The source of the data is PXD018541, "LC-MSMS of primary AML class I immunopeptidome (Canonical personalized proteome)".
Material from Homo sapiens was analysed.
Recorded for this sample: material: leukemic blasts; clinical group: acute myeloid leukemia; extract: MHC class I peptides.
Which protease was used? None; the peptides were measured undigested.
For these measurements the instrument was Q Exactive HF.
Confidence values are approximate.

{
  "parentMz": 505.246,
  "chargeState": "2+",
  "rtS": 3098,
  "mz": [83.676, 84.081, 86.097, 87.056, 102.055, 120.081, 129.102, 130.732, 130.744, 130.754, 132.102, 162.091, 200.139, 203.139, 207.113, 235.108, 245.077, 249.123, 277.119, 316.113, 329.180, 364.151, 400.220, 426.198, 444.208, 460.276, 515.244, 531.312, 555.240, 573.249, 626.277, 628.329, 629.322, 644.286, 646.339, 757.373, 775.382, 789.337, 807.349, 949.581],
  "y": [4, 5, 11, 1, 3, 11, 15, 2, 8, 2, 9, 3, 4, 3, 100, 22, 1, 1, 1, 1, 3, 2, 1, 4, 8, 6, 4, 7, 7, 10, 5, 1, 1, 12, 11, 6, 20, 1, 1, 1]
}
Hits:
* SFEDAKEAL, 99%
Intensity explained: 75%; Bond coverage: 6 of 8; Protein: Nucleolin (NCL, P19338); Residues: 532-540; Order taken from the database: S1-F2, K6-E7
Fragment ions: 84.081 Imm-K-NH3, 86.097 Imm-L/I, 102.055 Imm-E, 120.081 Imm-F, 132.102 y1, 200.139 internal AK, 203.139 y2, 207.113 a2, 235.108 b2, 245.077 internal ED, 249.123 internal FE-CO, 277.119 internal FE, 316.113 internal EDA, 329.180 internal AKE, 364.151 b3, 400.220 internal AKEA, 444.208 internal EDAK, 460.276 y4, 531.312 y5, 628.329 y6-H2O, 646.339 y6, 757.373 y7-H2O, 775.382 y7, 789.337 b7-H2O, 807.349 b7